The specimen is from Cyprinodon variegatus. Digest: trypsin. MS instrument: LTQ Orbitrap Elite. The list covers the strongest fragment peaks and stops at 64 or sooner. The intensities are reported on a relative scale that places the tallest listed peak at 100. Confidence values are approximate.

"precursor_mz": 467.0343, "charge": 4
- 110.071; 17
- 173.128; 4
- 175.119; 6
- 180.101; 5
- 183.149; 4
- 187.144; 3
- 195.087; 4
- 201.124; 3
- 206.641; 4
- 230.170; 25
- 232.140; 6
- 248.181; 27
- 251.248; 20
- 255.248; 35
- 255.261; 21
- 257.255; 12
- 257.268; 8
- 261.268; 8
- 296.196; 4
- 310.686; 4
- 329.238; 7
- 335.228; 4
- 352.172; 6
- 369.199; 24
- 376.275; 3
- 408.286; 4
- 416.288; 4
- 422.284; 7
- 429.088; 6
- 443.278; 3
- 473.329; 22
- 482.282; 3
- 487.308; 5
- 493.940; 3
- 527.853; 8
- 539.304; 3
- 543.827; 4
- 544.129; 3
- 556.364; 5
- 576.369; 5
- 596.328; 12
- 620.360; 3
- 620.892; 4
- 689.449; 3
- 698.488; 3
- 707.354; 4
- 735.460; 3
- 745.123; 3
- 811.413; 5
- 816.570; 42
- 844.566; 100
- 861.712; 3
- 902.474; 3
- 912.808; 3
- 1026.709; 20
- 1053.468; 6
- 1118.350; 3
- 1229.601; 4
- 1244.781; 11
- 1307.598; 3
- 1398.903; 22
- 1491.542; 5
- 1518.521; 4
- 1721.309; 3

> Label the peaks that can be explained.
y1 (175.119) | y2 (232.140) | y3 (369.199) | y4 (482.282) | y5 (539.304) | y6 (596.328) | y8 (811.413) | b1 (329.238) | b3 (487.308) | b4 (844.566) | b6++ (527.853) | y3-NH3 (352.172) | y7-NH3 (707.354) | a4 (816.570) | imm. H (110.071) | whole tag (230.170)

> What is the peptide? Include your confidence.
[TMT6plex]-VTGK[TMT6plex]PISQGGIHGR
Estimated confidence: near certain, 99%